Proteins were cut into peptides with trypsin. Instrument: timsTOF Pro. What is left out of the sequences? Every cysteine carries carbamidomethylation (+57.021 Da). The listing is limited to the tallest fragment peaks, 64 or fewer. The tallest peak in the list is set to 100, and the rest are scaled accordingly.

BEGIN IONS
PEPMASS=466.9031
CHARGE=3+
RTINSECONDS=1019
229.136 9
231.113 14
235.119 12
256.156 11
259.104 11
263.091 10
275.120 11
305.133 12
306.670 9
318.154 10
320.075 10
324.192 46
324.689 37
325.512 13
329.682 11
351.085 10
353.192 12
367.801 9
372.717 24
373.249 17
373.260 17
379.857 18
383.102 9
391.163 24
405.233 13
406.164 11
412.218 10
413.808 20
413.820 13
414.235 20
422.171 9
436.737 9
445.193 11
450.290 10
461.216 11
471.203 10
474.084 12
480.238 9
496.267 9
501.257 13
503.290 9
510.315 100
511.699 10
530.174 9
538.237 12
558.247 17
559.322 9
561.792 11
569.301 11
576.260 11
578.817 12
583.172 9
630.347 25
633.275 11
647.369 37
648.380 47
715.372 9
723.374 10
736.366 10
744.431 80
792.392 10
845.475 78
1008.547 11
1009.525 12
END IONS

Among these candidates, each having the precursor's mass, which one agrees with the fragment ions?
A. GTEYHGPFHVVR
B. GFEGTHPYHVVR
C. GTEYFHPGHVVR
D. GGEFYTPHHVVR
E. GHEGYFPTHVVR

D fits best. Totals of matched b and y ions: 3 for A, 5 for B, 3 for C, 10 for D and 3 for E.

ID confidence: 99%
What each peak is:
235.119: PH internal
324.192: y5²⁺
372.717: y6²⁺
373.260: y3
391.163: b4
414.235: y7-H2O²⁺
445.193: b8²⁺
496.267: y8-NH3²⁺
510.315: y4
569.301: y9-H2O²⁺
630.347: y5-NH3
647.369: y5
744.431: y6
845.475: y7
1008.547: y8